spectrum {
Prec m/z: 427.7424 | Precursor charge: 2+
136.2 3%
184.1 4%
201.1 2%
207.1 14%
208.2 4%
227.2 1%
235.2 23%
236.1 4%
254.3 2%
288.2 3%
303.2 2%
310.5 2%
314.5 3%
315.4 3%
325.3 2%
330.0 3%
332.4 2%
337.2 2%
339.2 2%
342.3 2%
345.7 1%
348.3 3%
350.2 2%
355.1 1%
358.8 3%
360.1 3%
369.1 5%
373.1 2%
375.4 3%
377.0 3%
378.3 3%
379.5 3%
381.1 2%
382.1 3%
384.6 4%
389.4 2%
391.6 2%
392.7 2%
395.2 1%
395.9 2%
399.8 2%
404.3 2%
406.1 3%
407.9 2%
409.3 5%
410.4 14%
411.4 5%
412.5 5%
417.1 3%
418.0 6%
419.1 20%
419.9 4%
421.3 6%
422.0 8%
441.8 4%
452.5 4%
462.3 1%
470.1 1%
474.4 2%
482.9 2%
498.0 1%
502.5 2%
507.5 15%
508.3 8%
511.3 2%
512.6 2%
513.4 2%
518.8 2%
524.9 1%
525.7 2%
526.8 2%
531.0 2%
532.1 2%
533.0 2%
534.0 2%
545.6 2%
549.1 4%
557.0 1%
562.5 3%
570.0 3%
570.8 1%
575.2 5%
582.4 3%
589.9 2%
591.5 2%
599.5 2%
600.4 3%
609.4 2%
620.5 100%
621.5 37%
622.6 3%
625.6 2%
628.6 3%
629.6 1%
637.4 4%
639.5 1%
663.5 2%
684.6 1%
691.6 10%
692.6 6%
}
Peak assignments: y_4 (507.5) | y_5 +L (620.5) | y_6 +A (691.6) | b_2 +YA (235.2) | b_3 +L (348.3) | b_5-H2O (591.5) | a_2 (207.1) | parent-H2O++ (419.1) | y_5 isotope (621.5)
Proposed peptide: YALFNVK
Confidence in the match: strong
Also possible: n/a
Modified residues: none
Formula: C42H63N9O10
Calculated monoisotopic mass: 853.4698 Da
Matched intensity: 46%
Bond coverage: 3 of 6
Residues whose order the peaks leave open: F4-K7

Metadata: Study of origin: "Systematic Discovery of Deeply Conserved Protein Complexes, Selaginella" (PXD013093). Sampled organism(s): Selaginella moellendorffii. Experimental condition: run type: fraction series; material: green tissue; extract: native protein extract, size exclusion chromatography; fraction: SEC fraction 04. Proteolysis was carried out with trypsin. MS/MS acquired on Orbitrap Fusion Lumos. Fragment masses are of low resolution, good to about 0.5 m/z.